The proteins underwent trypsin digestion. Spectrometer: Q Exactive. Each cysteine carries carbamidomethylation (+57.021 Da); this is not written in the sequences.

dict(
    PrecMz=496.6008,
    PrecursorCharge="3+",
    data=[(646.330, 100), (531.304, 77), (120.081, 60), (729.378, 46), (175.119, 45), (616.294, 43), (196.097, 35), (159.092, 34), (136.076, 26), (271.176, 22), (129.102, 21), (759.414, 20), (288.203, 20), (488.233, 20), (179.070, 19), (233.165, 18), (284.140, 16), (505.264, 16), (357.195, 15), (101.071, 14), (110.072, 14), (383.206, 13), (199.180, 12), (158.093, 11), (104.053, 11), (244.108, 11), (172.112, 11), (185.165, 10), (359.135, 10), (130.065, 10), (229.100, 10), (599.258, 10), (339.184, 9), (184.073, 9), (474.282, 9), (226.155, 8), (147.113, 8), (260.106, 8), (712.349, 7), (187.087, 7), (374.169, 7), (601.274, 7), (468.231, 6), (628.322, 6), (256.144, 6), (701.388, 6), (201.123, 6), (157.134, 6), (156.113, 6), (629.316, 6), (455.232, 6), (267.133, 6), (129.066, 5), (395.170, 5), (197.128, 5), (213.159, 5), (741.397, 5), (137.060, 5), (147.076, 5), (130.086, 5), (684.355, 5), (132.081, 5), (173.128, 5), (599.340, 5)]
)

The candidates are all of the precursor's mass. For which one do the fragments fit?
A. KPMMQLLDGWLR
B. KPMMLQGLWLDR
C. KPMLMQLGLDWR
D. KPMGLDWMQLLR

A - KPMMQLLDGWLR. Compare the matched b and y ions: 11 for A, 6 for B, 6 for C and 4 for D.

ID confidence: confident, 99%
Marked peaks: {"101.071": "immonium Q", "104.053": "immonium M", "158.093": "y1-NH3", "159.092": "immonium W", "175.119": "y1", "226.155": "b2", "229.100": "internal-PM", "244.108": "internal-GW", "260.106": "internal-MQ", "271.176": "y2-NH3", "288.203": "y2", "339.184": "b3-H2O", "357.195": "b3", "359.135": "internal-DGW", "474.282": "y3", "488.233": "b4", "531.304": "y4", "616.294": "b5", "628.322": "y5-H2O", "646.330": "y5", "701.388": "a6", "712.349": "b6-NH3", "729.378": "b6", "741.397": "y6-H2O", "759.414": "y6"}